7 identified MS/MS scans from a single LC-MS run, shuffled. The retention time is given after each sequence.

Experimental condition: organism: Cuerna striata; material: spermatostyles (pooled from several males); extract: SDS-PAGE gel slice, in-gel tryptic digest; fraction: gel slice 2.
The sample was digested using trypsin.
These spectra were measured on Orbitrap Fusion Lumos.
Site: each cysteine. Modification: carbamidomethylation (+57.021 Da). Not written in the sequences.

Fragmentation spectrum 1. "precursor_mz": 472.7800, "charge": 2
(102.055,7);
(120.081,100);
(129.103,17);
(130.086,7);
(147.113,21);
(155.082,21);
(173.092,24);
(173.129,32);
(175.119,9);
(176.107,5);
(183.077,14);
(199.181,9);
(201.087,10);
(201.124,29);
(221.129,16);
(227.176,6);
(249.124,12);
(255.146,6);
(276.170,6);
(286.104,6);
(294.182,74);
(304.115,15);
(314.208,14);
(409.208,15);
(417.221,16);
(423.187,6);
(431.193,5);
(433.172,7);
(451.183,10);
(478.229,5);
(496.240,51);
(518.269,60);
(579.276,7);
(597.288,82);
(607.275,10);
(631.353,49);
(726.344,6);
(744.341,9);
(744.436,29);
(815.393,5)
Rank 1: SLLITGANR
Confidence in the match: near certain, 99%
Fragment ions: a(2) at 173.13, y(1) at 175.12, b(2) at 201.12, b(3) at 314.21, y(4) at 417.22, y(5) at 518.27, y(6) at 631.35, y(7) at 744.44
Likely co-fragmented peptide: EAFTSDFK [z=2] - y(1) at 147.11, b(2) at 201.09, y(2) at 294.18, y(3) at 409.21, y(4) at 496.24, y(5) at 597.29, y(7) at 815.39
RT (min): 54.8

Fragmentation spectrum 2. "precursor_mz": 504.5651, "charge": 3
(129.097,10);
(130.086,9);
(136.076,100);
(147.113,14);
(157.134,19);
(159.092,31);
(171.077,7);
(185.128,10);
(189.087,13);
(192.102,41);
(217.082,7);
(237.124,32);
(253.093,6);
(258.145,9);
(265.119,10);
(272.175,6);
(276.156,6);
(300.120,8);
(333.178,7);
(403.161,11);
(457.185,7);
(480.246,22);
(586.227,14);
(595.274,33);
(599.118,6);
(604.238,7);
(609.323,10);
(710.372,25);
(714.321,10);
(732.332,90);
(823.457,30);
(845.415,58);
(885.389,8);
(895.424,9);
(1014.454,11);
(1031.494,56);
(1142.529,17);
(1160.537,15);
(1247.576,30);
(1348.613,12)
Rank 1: YTSEWLHDGFEK
Confidence in the match: near certain, 99%
Fragment ions: y(1)-17 at 130.09, immonium Y at 136.08, y(1) at 147.11, immonium W at 159.09, internal TS-18 at 171.08, internal TS at 189.09, internal SE at 217.08, a(2) at 237.12, internal HD at 253.09, y(2)-18 at 258.15, b(2) at 265.12, y(2) at 276.16, internal SEW at 403.16, internal HDGF at 457.19, y(4) at 480.25, y(5) at 595.27, y(6)-18 at 714.32, y(6) at 732.33, y(7) at 845.42, y(8) at 1031.49, y(9)-18 at 1142.53, y(9) at 1160.54, y(10) at 1247.58, y(11) at 1348.61
Likely co-fragmented peptide: AIITYLADK [z=2] - b(2) at 185.13, y(3) at 333.18, y(5) at 609.32, y(6) at 710.37, y(7) at 823.46
RT (min): 69.1

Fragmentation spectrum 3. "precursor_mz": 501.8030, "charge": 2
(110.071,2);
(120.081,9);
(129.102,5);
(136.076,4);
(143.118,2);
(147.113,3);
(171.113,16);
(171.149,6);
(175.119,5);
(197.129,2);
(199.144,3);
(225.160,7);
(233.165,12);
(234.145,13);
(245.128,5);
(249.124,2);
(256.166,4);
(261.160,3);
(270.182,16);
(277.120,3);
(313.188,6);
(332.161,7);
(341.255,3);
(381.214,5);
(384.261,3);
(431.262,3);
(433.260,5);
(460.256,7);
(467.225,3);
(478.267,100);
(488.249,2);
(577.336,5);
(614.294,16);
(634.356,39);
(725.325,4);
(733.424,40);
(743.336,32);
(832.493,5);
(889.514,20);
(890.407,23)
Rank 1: IGVVGVPFSK
Confidence in the match: near certain, 99%
Fragment ions: immonium F at 120.08, y(1)-18 at 129.10, a(2) at 143.12, y(1) at 147.11, b(2) at 171.11, internal VV-28 at 171.15, internal VP at 197.13, internal VV at 199.14, y(2) at 234.15, internal PF at 245.13, internal GVV at 256.17, b(3) at 270.18, internal GVVG at 313.19, internal PFS at 332.16, y(3) at 381.21, y(4)-18 at 460.26, y(4) at 478.27, y(5) at 577.34, y(6) at 634.36, y(7) at 733.42, y(8) at 832.49, y(9) at 889.51
RT (min): 74.7

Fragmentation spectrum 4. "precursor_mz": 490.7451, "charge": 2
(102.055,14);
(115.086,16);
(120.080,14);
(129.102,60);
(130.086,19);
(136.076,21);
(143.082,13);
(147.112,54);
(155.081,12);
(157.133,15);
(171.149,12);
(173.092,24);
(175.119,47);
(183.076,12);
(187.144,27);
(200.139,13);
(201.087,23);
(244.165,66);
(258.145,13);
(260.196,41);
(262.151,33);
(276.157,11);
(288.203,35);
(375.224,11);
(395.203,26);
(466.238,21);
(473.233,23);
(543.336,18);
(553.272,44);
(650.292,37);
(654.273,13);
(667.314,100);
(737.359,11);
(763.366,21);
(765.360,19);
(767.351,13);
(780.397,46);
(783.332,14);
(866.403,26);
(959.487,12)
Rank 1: EALNSAGYR
Confidence in the match: near certain, 99%
Fragment ions: a(1) at 102.06, immonium Y at 136.08, a(2) at 173.09, y(1) at 175.12, b(2)-18 at 183.08, b(2) at 201.09, y(3) at 395.20, y(4) at 466.24, y(5) at 553.27, y(6)-17 at 650.29, y(6) at 667.31, y(7)-17 at 763.37, y(7) at 780.40
RT (min): 36.9

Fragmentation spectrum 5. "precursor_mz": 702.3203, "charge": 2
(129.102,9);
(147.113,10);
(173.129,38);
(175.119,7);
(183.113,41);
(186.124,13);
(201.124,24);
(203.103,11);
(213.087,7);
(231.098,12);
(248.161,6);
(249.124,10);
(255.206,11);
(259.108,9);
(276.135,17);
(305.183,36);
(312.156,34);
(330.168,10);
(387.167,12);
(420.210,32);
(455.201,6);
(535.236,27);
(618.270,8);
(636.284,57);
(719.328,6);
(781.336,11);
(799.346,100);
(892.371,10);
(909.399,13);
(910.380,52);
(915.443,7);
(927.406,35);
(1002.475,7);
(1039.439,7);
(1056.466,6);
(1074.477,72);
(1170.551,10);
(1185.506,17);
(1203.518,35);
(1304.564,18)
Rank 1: VTEFQYTDDGTK
Confidence in the match: near certain, 99%
Fragment ions: y(1)-18 at 129.10, y(1) at 147.11, a(2) at 173.13, b(2)-18 at 183.11, b(2) at 201.12, internal TE-28 at 203.10, internal TE-18 at 213.09, internal TE at 231.10, y(2) at 248.16, internal FQ at 276.14, y(3) at 305.18, b(3)-18 at 312.16, b(3) at 330.17, y(4) at 420.21, y(8)-18(2+) at 455.20, y(5) at 535.24, y(6)-18 at 618.27, y(6) at 636.28, y(7)-18 at 781.34, y(7) at 799.35, y(8)-18 at 909.40, y(8)-17 at 910.38, y(8) at 927.41, y(9)-18 at 1056.47, y(9) at 1074.48, y(10)-18 at 1185.51, y(10) at 1203.52, y(11) at 1304.56
RT (min): 52.0

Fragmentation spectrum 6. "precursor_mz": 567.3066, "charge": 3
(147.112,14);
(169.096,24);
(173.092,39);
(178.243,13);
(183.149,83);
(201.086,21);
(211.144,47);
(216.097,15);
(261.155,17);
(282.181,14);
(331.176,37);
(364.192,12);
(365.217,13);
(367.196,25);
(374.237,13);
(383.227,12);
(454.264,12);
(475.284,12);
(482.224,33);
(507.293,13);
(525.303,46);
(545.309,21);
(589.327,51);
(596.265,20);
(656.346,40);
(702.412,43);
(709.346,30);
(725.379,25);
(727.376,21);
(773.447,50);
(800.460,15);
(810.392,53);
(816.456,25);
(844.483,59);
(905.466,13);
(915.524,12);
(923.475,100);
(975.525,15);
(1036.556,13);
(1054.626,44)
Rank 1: AEPALTAAMAALNTLNK
Confidence in the match: near certain, 99%
Fragment ions: y(1) at 147.11, a(2) at 173.09, b(2) at 201.09, y(2) at 261.16, internal PAL at 282.18, y(3) at 374.24, internal PALT at 383.23, internal PALTA at 454.26, y(4) at 475.28, internal PALTAA at 525.30, y(5) at 589.33, y(6) at 702.41, b(8) at 725.38, y(7) at 773.45, y(8) at 844.48, y(9) at 975.53
RT (min): 105.7

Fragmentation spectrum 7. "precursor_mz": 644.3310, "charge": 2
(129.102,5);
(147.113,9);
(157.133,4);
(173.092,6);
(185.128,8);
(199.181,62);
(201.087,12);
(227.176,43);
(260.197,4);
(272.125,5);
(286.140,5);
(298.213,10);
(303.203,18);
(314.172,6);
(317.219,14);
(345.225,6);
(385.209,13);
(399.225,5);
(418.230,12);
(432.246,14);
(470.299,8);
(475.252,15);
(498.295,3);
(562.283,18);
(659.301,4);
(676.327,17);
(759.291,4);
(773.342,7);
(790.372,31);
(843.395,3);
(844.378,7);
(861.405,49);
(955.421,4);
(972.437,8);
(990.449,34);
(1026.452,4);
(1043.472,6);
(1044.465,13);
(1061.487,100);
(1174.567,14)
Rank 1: ILAEANNSGDGVK
Confidence in the match: near certain, 99%
Fragment ions: y(1)-18 at 129.10, y(1) at 147.11, internal LA-28 at 157.13, internal AE-28 at 173.09, internal LA at 185.13, a(2) at 199.18, internal AE at 201.09, b(2) at 227.18, internal AEA at 272.13, b(3) at 298.21, y(3) at 303.20, internal LAE at 314.17, internal LAEA at 385.21, y(4) at 418.23, a(5) at 470.30, y(5) at 475.25, b(5) at 498.30, y(6) at 562.28, y(7)-17 at 659.30, y(7) at 676.33, y(8)-17 at 773.34, y(8) at 790.37, y(9)-18 at 843.40, y(9)-17 at 844.38, y(9) at 861.41, y(10)-18 at 972.44, y(10) at 990.45, y(11)-18 at 1043.47, y(11)-17 at 1044.47, y(11) at 1061.49, y(12) at 1174.57
RT (min): 40.6